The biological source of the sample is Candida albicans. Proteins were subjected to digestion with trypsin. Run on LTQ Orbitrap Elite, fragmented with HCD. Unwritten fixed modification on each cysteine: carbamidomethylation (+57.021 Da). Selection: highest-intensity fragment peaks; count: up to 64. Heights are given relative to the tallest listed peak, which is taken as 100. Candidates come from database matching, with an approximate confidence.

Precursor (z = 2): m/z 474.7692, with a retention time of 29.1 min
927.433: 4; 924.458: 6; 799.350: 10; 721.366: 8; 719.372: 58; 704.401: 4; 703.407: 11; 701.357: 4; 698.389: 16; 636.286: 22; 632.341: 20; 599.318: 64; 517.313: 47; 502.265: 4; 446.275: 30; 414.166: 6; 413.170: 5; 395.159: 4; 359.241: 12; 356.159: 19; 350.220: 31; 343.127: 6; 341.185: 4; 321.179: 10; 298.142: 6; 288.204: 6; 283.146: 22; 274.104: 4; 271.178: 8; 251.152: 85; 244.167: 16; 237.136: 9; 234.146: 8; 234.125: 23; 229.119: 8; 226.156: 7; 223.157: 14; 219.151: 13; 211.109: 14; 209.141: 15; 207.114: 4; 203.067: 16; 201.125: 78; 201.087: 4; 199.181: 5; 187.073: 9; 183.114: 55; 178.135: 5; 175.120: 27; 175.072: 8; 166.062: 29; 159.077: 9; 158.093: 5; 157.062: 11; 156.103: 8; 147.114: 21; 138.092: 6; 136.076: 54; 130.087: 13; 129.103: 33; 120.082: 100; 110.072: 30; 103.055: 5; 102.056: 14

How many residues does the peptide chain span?
Length: 9 residues.

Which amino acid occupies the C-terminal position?
Lysine, i.e. K.

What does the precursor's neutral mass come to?
947.524 Da, calculated as (m/z − 1.00728) × 2.

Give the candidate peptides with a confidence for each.
LHVPGSNPK - 99%

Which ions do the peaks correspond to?
immonium H at 110.072 | y1-H2O at 129.103 | y1-NH3 at 130.087 | y1 at 147.114 | a2 at 223.157 | y2-H2O at 226.156 | y2 at 244.167 | b2 at 251.152 | y3-NH3 at 341.185 | b3 at 350.220 | internal-PGSN at 356.159 | y5 at 502.265 | y6 at 599.318 | y7 at 698.389
Another precursor seems to contribute: EVSDASAIR (2+), giving y1 at 175.120 | b2 at 229.119 | y2 at 288.204 | y3 at 359.241 | y4 at 446.275 | y5 at 517.313 | y6 at 632.341 | y7 at 719.372